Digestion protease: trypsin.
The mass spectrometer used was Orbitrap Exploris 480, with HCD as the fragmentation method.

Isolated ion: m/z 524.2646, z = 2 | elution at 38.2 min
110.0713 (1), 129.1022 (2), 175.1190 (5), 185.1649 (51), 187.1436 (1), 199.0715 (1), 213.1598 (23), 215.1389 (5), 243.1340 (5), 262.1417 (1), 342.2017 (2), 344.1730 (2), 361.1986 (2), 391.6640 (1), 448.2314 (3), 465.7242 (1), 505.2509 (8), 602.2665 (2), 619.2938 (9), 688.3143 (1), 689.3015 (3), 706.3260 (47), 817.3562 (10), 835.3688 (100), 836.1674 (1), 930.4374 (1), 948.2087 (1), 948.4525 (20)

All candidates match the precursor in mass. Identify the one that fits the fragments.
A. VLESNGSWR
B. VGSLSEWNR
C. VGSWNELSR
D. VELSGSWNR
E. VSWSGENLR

Best fit: A
The counts of b and y ions that match are 10 for A, 2 for B, 2 for C, 5 for D and 2 for E.

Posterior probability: 0.99
Assigned peaks: 835.37: y7, 185.16: a2, 706.33: y6, 213.16: b2, 948.45: y8, 817.36: y7-H2O, 619.29: y5, 505.25: y4, 243.13: int. LE, 175.12: y1, 215.14: int. LE-CO, 689.30: y6-NH3, 448.23: y3, 361.20: y2, 602.27: y5-NH3, 344.17: y2-NH3, 342.20: b3, 465.72: y8-H2O^2, 688.31: y6-H2O, 930.44: y8-H2O